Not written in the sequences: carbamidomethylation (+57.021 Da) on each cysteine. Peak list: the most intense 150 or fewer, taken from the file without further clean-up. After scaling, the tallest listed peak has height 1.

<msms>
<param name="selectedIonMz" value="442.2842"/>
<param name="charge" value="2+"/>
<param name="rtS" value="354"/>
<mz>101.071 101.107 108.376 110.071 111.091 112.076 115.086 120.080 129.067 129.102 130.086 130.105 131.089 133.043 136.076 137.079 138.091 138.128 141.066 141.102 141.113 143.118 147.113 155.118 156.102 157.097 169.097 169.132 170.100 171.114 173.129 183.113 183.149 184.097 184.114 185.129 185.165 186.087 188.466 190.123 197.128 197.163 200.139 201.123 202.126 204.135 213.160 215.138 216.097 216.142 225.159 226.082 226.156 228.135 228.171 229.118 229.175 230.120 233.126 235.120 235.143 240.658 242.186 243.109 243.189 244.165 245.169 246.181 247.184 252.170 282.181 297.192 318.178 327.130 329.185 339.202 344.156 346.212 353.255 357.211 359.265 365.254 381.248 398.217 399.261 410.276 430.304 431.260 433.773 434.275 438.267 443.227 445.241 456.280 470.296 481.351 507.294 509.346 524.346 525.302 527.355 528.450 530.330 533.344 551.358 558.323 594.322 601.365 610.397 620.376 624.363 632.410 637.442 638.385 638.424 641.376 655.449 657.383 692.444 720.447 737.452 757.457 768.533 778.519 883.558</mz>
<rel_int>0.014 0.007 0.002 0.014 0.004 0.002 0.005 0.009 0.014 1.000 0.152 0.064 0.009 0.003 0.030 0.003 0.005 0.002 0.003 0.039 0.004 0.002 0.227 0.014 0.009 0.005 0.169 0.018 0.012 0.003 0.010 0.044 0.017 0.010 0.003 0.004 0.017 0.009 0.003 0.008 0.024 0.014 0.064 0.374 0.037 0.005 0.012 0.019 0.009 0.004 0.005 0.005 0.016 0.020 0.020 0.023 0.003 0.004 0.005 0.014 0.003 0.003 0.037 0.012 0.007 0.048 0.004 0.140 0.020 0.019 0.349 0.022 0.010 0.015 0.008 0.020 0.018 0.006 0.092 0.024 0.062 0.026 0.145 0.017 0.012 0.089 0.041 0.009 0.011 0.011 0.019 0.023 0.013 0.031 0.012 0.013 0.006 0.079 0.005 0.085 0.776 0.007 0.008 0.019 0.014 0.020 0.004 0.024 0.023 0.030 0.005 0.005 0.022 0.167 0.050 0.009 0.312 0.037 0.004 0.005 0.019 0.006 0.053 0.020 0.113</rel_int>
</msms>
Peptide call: DLKPAIVK (very strong)
PTMs: none | Molecular formula: C41H74N10O11 | Calculated mass: 882.5539 Da | Mass error: -0.0 ppm | Share of listed intensity explained: 80% | Backbone bonds with an ion: 7 of 7 | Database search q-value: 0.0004
Ion assignments: 129.102 y1-H2O, 527.355 y5, 201.123 a2, 282.181 PAI internal, 655.449 y6, 147.113 y1, 169.097 PA internal, 638.385 b6, 130.086 y1-NH3, 381.248 PAIV internal, 246.181 y2, 883.558 prec, 410.276 LKPA internal, 525.302 b5, 130.105 y1-H2O iso1, 359.265 y3, 768.533 y7, 638.424 y6-NH3, 430.304 y4, 141.102 PA-CO internal, 242.186 LK internal, 202.126 a2 iso1, 620.376 b6-H2O, 357.211 b3, 229.118 b2, 297.192 KPA internal, 247.184 y2 iso1, 228.171 y2-H2O, 339.202 b3-H2O, 737.452 b7, 185.165 IV-CO internal, 226.156 KP internal, 170.100 PA internal iso1, 213.160 IV internal, 434.275 prec-NH3 2+ iso1, 433.773 prec-NH3 2+, 131.089 y1-NH3 iso1, 243.189 LK internal iso1, 101.107 immonium K, 507.294 b5-H2O, 230.120 b2 iso1, 185.129 AI internal, 229.175 y2-H2O iso1

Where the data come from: The peptides result from digestion with trypsin. Spectra were acquired on Orbitrap Fusion Lumos.